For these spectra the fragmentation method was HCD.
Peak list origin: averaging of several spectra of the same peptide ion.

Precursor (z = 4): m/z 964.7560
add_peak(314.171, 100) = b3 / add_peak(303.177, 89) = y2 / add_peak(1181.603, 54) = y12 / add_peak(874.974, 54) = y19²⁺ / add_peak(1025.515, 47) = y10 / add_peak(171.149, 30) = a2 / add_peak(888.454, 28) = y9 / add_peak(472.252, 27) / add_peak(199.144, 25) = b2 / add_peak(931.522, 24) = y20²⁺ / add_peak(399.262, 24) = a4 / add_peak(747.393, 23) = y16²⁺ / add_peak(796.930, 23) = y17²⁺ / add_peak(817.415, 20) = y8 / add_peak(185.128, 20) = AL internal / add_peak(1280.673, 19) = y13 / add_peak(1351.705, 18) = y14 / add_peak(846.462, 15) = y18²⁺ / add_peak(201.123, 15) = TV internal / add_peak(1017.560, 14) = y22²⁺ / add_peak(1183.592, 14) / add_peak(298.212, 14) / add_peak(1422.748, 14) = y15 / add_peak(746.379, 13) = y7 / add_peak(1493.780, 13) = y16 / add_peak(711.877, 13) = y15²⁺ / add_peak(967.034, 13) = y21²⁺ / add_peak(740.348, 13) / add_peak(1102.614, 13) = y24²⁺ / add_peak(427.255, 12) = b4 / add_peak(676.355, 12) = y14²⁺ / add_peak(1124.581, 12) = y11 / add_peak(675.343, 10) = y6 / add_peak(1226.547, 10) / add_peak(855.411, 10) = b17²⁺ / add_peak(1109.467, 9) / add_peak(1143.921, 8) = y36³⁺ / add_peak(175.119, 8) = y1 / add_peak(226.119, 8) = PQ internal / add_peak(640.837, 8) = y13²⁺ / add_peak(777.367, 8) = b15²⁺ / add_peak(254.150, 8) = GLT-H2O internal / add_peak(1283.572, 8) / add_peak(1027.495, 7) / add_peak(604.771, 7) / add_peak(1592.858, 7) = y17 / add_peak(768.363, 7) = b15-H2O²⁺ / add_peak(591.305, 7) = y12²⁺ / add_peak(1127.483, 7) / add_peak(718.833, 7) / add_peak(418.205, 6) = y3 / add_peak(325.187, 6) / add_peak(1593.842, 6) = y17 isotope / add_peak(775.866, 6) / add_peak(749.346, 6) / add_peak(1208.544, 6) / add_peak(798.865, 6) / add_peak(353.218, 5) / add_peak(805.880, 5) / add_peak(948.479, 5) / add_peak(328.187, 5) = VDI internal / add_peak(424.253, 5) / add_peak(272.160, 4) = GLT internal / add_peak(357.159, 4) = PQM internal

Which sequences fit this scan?
VVDIPQMGTHSTADTVGLTALGVVAAAVGVHAAASAVDQR [confident, 99%]

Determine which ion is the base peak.
The peak at m/z 314.171 is assigned to b3, which represents the first 3 residues (VVD), charge 1+.

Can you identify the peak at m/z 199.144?
m/z 199.144 is labelled b2, which refers to the first 2 residues (VV), charge 1+.